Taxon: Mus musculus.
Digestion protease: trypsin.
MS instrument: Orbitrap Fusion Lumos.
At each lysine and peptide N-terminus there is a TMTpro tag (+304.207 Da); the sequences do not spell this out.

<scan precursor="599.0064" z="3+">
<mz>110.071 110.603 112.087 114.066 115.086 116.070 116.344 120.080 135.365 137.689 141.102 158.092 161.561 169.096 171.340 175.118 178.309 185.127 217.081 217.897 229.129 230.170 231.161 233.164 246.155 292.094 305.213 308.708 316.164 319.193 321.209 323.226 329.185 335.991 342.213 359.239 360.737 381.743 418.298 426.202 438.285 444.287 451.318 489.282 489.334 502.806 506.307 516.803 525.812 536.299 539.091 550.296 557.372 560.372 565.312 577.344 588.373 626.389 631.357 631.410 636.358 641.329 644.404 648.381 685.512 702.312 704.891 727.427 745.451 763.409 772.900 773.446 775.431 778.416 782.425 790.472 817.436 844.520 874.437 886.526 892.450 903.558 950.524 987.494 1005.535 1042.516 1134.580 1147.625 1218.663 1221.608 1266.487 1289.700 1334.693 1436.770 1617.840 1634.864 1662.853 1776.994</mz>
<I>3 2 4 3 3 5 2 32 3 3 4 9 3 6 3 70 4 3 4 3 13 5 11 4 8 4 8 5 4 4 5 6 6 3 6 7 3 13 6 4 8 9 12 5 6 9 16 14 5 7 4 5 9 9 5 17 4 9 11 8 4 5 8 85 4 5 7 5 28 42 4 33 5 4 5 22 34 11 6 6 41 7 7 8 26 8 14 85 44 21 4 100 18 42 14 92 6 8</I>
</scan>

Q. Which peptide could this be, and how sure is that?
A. {"RISEIEDAAFLAR": "99%"}

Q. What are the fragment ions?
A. y1 (175.118), y2 (246.155), y3 (359.239), y4 (506.307), y5 (577.344), y6 (648.381), y7 (763.409), y8 (892.450), y9 (1005.535), y10 (1134.580), y11 (1221.608), y12 (1334.693), b1^2 (231.161), b4 (790.472), b5 (903.558), b6^2 (516.803), b7 (1147.625), b8 (1218.663), b9 (1289.700), b10 (1436.770), b11^2 (775.431), y1-NH3 (158.092), y2-NH3 (229.129), y3-NH3 (342.213), y4-NH3 (489.282), y6-NH3 (631.357), y8-H2O (874.437), b2-NH3 (557.372), b3-NH3 (644.404), b4-NH3 (773.446), b5-NH3 (886.526), b7-H2O^2 (565.312), internal LA (185.127), internal SE (217.081), imm R-NH3 (112.087), imm F (120.080), cleaved tag (305.213)

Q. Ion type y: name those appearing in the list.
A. y1, y2, y3, y4, y5, y6, y7, y8, y9, y10, y11 and y12.